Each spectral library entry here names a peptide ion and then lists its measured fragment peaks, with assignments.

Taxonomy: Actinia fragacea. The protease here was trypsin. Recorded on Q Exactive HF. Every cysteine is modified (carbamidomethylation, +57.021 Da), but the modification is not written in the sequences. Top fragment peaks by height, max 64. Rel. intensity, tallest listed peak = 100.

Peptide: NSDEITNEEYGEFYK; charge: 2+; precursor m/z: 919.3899
111.643, 13% / 129.101, 10% = y1-H2O
130.085, 13% = y1-NH3 / 147.112, 24% = y1
152.845, 14% / 152.852, 12%
157.060, 16% / 174.086, 19% = a2
184.071, 14% = b2-H2O / 197.321, 13%
202.081, 60% = b2 / 210.779, 55%
236.476, 11% / 238.122, 15%
245.075, 15% = int. DE / 280.605, 12%
310.173, 22% = y2 / 315.838, 14%
317.108, 28% = b3 / 446.149, 70% = b4
457.242, 22% = y3 / 643.303, 48% = y5
806.362, 37% = y6 / 935.402, 32% = y7
940.471, 13% / 941.471, 18%
960.272, 13% / 1028.505, 14%
1029.506, 15% / 1064.448, 22% = y8
1129.535, 17% / 1178.491, 46% = y9
1279.543, 100% = y10 / 1290.578, 23%
1316.030, 13% / 1392.623, 27% = y11
1521.645, 20% = y12 / 1636.671, 16% = y13
1735.096, 14%
Match probability: 99%